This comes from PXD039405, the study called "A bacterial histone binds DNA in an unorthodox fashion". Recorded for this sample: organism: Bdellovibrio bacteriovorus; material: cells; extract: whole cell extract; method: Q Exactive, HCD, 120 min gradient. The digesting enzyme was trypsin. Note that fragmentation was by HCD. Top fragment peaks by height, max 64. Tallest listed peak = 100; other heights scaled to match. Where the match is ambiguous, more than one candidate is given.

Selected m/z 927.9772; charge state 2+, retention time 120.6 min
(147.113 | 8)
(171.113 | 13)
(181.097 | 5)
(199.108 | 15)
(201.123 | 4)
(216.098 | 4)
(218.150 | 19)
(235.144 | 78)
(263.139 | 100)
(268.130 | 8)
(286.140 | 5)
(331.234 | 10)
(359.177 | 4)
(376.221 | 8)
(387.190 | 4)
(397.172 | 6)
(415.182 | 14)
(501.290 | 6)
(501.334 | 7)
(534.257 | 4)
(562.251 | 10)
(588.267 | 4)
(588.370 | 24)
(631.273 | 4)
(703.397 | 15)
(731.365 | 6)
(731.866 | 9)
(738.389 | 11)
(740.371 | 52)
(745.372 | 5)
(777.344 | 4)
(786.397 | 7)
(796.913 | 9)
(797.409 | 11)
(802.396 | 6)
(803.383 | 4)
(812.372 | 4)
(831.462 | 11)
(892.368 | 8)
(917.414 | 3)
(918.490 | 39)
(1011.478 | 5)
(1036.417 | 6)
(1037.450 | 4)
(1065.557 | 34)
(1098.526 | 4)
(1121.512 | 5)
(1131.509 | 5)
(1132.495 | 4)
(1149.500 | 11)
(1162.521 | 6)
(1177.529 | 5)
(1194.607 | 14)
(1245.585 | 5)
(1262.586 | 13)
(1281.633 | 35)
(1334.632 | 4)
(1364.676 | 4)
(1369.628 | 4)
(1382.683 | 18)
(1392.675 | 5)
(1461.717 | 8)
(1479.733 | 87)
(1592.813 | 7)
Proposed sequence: VYLPTSEFSQDSGLIAK
Certainty: confident
Lower-ranked matches: -
Modifications: none | Calculated mass: 1853.9411 Da | Intensity explained: 80% | Bonds covered: 13 of 16 | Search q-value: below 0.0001 | Protein: Uncharacterized protein (Bd2359, Q6MKM9) | Location: 135-151
Fragment annotation:
(147.113 | 8) "y1"
(171.113 | 13) "internal GL"
(181.097 | 5) "internal PT-18"
(199.108 | 15) "internal PT"
(201.123 | 4) "y2-17"
(216.098 | 4) "internal SQ"
(218.150 | 19) "y2"
(235.144 | 78) "a2"
(263.139 | 100) "b2"
(268.130 | 8) "internal PTS-18"
(286.140 | 5) "internal PTS"
(331.234 | 10) "y3"
(359.177 | 4) "n/a"
(376.221 | 8) "b3"
(387.190 | 4) "n/a"
(397.172 | 6) "n/a"
(415.182 | 14) "internal PTSE"
(501.290 | 6) "n/a"
(501.334 | 7) "n/a"
(534.257 | 4) "n/a"
(562.251 | 10) "internal PTSEF"
(588.267 | 4) "n/a"
(588.370 | 24) "y6"
(631.273 | 4) "n/a"
(703.397 | 15) "y7"
(731.365 | 6) "y14-18^2+"
(731.866 | 9) "y14-18^2+ isotope"
(738.389 | 11) "n/a"
(740.371 | 52) "y14^2+"
(745.372 | 5) "n/a"
(777.344 | 4) "n/a"
(786.397 | 7) "n/a"
(796.913 | 9) "y15^2+"
(797.409 | 11) "y15^2+ isotope"
(802.396 | 6) "n/a"
(803.383 | 4) "n/a"
(812.372 | 4) "n/a"
(831.462 | 11) "y8"
(892.368 | 8) "n/a"
(917.414 | 3) "n/a"
(918.490 | 39) "y9"
(1011.478 | 5) "n/a"
(1036.417 | 6) "n/a"
(1037.450 | 4) "n/a"
(1065.557 | 34) "y10"
(1098.526 | 4) "n/a"
(1121.512 | 5) "n/a"
(1131.509 | 5) "n/a"
(1132.495 | 4) "n/a"
(1149.500 | 11) "n/a"
(1162.521 | 6) "n/a"
(1177.529 | 5) "n/a"
(1194.607 | 14) "y11"
(1245.585 | 5) "n/a"
(1262.586 | 13) "n/a"
(1281.633 | 35) "y12"
(1334.632 | 4) "n/a"
(1364.676 | 4) "y13-18"
(1369.628 | 4) "n/a"
(1382.683 | 18) "y13"
(1392.675 | 5) "n/a"
(1461.717 | 8) "y14-18"
(1479.733 | 87) "y14"
(1592.813 | 7) "y15"